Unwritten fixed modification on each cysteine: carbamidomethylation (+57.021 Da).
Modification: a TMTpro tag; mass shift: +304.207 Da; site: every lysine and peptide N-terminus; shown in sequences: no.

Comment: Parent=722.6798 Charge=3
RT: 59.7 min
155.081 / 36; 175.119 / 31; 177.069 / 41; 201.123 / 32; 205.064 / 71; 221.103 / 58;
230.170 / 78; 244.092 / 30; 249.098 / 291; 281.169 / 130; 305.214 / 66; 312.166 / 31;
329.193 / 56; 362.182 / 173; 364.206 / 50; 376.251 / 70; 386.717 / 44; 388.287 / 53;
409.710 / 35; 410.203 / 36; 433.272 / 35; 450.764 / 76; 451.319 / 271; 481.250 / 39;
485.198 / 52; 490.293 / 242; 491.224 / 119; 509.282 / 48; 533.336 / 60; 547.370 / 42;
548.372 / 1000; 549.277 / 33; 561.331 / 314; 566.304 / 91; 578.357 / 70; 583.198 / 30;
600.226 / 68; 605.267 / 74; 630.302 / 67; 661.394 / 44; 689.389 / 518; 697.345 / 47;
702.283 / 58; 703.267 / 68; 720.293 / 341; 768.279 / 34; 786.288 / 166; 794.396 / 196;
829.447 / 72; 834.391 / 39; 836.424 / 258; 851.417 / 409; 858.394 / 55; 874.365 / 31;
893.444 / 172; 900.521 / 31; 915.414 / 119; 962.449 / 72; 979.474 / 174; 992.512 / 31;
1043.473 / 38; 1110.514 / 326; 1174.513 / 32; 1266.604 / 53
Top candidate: AGGAQM(ox)GVMQGPMGPM(ox)GPR
Posterior probability: 0.95
Mods: oxidation on M6 and oxidation on M16; Molecular formula: C82[13C]7H149N25[15N]2O27S4; Monoisotopic mass: 2165.0175 Da; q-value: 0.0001; Protein: Collagen alpha-1(II) chain (Col2a1, P28481); Protein positions: 191-209; Species: Mus musculus; Measured neutral mass: 2165.018 Da; Order not fixed by the main ion series: P12-M13, G14-M16, G17-P18
Peak assignments: 175.12 = y1 | 305.21 = cleaved tag | 312.17 = y3-NH3 | 329.19 = y3 | 376.25 = b1 | 433.27 = b2 | 490.29 = b3 | 509.28 = y5-CH4SO | 533.34 = a4 | 561.33 = b4 | 566.30 = y6-CH4SO | 630.30 = y6 | 661.39 = a5 | 689.39 = b5 | 697.35 = y7-CH4SO | 794.40 = y8-CH4SO | 829.45 = b7-CH4SO | 836.42 = b6 | 851.42 = y9-CH4SO | 858.39 = y8 | 893.44 = b7 | 915.41 = y9 | 979.47 = y10-CH4SO | 992.51 = b8 | 1043.47 = y10 | 1110.51 = y11-CH4SO | 1174.51 = y11 | 1266.60 = y13-CH4SO

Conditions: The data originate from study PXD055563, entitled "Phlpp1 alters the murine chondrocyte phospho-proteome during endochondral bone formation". Taxon: Mus musculus. Sample conditions: material: chondrocytes; extract: total protein (unenriched); fraction: 12. Enzyme used for proteolysis: trypsin. MS instrument: Orbitrap Fusion Lumos.